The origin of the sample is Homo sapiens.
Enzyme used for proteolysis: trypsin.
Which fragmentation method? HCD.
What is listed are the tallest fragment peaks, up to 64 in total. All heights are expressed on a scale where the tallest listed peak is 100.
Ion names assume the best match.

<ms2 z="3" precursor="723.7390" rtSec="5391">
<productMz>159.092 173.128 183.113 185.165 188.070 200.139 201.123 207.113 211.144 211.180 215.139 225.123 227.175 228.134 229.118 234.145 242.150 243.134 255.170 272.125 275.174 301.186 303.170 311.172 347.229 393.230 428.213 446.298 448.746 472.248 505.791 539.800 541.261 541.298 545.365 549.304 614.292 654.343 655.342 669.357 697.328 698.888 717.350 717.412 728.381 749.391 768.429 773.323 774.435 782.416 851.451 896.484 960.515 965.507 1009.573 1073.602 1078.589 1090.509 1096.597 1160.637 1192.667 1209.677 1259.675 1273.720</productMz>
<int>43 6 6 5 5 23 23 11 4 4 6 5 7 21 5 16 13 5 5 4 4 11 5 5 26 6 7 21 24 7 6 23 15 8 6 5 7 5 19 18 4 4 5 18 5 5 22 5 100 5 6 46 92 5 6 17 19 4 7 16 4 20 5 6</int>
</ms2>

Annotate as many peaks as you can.
y2 +SK: 234.145
y3 +L: 347.229
y4 +V: 446.298
y5 +V: 545.365
y7 +GD: 717.412
y8 +G: 774.435
y9 +W: 960.515
y10 +L: 1073.602
y11 +S: 1160.637
y12 +L: 1273.720
b2 +NL: 228.134
b6: 655.342
b7 +L: 768.429
b8 +Q: 896.484
b8++: 448.746
b9 +L: 1009.573
b10 +S: 1096.597
b11 +L: 1209.677
y4-NH3++: 215.139
y9-NH3++: 472.248
b10-H2O: 1078.589
b10-H2O++: 539.800
b11-NH3: 1192.667
a2: 200.139
internal LS-CO: 173.128
internal LS-H2O: 183.113
internal LS: 201.123
internal DL: 229.118
internal LQ: 242.150
internal GDV: 272.125
internal KPSD: 428.213
internal PSDLQ: 541.261
internal PSDLQL: 654.343
imm(W): 159.092

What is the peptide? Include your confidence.
NLKPSDLQLSLWGGDVVLSK (prob. 99%)

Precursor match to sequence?
With a calculated m/z of 723.7353, the error comes to +5.1 ppm.

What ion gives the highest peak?
Assignment for m/z 774.435: y8, i.e. the last 8 residues (GGDVVLSK), charge 1+.

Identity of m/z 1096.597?
That peak, m/z 1096.597, is b10: the first 10 residues (NLKPSDLQLS), charge 1+.